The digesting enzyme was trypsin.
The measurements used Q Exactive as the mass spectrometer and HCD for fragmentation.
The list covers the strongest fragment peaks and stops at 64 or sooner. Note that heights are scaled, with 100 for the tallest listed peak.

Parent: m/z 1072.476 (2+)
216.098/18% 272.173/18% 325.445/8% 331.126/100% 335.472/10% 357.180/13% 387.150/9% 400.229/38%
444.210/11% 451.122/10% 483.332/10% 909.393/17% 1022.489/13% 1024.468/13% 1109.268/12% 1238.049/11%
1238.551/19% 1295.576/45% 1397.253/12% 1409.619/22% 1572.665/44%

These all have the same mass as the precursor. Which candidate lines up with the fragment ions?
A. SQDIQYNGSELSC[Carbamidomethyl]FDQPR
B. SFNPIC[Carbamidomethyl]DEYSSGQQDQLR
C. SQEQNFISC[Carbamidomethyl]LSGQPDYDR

The answer is A, SQDIQYNGSELSC[Carbamidomethyl]FDQPR.

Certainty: confident
Fragment ions: 272.173: y2; 400.229: y3; 909.393: y7; 1022.489: y8; 1238.551: y10; 1295.576: y11; 1409.619: y12; 1572.665: y13; 216.098: b2; 331.126: b3; 444.210: b4; 357.180: int. QDI